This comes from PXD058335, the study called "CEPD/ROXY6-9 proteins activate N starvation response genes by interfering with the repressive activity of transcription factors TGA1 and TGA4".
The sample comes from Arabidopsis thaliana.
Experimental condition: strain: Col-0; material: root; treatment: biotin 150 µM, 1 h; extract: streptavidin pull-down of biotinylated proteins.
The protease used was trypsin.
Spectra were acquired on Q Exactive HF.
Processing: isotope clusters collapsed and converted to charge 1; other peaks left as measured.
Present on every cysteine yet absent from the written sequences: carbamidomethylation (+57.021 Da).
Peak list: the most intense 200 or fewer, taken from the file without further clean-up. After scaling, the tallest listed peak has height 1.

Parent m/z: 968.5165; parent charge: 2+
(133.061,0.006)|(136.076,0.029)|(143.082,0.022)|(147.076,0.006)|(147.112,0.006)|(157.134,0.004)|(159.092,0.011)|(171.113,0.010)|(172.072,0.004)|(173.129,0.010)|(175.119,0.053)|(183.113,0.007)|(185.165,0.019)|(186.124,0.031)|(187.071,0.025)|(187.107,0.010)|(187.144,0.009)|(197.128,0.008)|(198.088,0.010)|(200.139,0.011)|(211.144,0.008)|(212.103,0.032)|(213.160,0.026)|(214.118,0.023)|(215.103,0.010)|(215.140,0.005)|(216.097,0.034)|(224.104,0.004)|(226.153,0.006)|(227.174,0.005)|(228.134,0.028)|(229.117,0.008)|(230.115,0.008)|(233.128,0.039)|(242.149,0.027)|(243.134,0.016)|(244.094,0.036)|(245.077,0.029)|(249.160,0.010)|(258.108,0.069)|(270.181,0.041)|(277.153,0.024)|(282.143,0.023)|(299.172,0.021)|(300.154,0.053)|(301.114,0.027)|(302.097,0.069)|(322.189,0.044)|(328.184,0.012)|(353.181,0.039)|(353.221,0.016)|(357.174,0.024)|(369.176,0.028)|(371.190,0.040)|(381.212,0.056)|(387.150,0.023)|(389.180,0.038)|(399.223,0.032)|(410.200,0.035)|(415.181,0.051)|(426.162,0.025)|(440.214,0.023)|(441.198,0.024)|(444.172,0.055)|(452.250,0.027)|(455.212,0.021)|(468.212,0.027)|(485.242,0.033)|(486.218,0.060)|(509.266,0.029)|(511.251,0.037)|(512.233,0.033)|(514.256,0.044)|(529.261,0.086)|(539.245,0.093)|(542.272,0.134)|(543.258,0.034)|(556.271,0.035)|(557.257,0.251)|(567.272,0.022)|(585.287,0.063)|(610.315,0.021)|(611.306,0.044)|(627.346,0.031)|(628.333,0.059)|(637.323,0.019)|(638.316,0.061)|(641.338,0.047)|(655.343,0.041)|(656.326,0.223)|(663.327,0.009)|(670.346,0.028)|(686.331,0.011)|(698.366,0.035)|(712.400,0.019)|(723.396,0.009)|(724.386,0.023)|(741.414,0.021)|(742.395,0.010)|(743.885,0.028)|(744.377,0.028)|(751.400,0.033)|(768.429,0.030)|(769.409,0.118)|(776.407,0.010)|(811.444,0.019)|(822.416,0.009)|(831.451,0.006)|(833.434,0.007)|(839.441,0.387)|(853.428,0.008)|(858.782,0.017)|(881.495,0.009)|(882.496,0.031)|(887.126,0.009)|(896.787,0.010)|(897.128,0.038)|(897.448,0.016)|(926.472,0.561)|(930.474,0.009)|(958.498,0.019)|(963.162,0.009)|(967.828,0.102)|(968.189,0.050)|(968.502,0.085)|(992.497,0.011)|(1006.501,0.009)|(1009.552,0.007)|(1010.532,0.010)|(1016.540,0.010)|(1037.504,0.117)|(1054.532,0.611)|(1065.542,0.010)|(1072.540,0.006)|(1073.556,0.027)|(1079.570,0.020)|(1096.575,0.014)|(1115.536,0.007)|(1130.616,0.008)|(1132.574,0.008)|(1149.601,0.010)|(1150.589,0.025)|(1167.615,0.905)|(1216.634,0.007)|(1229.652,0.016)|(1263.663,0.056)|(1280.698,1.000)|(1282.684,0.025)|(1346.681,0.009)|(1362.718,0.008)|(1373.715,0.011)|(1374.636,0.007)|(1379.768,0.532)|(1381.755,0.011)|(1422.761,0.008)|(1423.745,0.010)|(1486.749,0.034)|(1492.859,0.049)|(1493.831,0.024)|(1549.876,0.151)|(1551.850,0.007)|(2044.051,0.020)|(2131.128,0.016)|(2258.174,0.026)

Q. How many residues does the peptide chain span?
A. Peptide length = 18 residues.

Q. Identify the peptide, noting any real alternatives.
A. AADQ(deam)GLVILQSPTVGYFR 0.99

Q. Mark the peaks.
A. 175.12 y1, 322.19 y2, 542.27 y4, 641.34 y5, 742.40 y6, 839.44 y7, 926.47 y8, 1054.53 y9, 1167.62 y10, 1280.70 y11, 1379.77 y12, 1492.86 y13, 1549.88 y14, 143.08 b2, 258.11 b3, 387.15 b4, 444.17 b5, 557.26 b6, 656.33 b7, 769.41 b8, 882.50 b9, 822.42 y7-NH3, 1037.50 y9-NH3, 1149.60 y10-H2O, 1150.59 y10-NH3, 1263.66 y11-NH3, 831.45 y15-NH3++, 426.16 b5-H2O, 539.25 b6-H2O, 638.32 b7-H2O, 751.40 b8-H2O, 1079.57 b11-H2O, 230.12 a3, 529.26 a6, 628.33 a7, 741.41 a8, 171.11 GL internal, 185.17 LV-CO internal, 187.07 AD internal, 198.09 QS-H2O internal, 213.16 LV internal, 216.10 QS internal, 227.17 IL internal, 242.15 LQ internal, 245.08 DQ(deam) internal, 270.18 GLV internal, 300.15 Q(deam)GL internal, 302.10 DQ(deam)G internal, 399.22 Q(deam)GLV internal, 415.18 DQ(deam)GL internal, 136.08 immonium Y

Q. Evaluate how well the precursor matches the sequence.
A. A theoretical m/z of 968.5124 puts the error at +4.3 ppm.

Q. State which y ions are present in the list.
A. y1, y2, y4, y5, y6, y7, y8, y9, y10, y11, y12, y13 and y14.

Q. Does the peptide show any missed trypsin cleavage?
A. No site was missed.